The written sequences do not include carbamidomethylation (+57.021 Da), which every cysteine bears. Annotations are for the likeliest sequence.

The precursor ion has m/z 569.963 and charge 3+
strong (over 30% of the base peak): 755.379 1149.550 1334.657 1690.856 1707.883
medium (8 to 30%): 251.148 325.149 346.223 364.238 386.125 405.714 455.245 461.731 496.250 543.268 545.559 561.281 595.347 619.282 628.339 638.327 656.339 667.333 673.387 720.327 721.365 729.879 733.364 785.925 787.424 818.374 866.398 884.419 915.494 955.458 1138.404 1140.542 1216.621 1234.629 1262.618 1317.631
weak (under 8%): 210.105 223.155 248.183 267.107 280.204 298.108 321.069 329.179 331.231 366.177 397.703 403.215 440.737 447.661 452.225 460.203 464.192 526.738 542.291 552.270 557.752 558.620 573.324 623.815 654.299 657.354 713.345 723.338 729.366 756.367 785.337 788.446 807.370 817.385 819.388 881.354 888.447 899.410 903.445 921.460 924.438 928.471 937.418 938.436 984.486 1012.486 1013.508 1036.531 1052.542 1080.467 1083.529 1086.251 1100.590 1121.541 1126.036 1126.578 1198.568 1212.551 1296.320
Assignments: 673.387 = y_6; 787.424 = y_7; 915.494 = y_8; 1052.542 = y_9; 729.366 = y_12^2; 785.925 = y_13^2; 251.148 = b_2; 364.238 = b_3; 656.339 = b_5; 921.460 = b_7; 1149.550 = b_9; 1262.618 = b_10; 667.333 = b_11^2; 346.223 = b_3-H2O; 638.327 = b_5-H2O; 903.445 = b_7-H2O; 452.225 = b_7-H2O^2; 723.338 = b_12-NH3^2; 223.155 = a_2; 1121.541 = a_9; 1234.629 = a_10; 1707.883 = precursor
Sequences that fit:
#1 HLLYEHQNNLAEVK (99%)
Explained intensity: 36%
Protein: Dynein regulatory complex subunit 4 (Gas8, Q60779)
Organism: Mus musculus
Residues the ladder does not order: Y4-E5, E12-K14

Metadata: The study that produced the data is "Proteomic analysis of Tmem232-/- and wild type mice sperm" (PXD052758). The sample is from Mus musculus. Conditions of this sample: material: sperm from caudal epididymis; time: 8 weeks old; multiplexed genotypes: Tmem232 knockout and wild type. Peptides were produced with trypsin as the protease. Instrument for these spectra: timsTOF Pro. These are deconvoluted peaks, so an ion of higher charge, the precursor included, can appear at its 1+ m/z.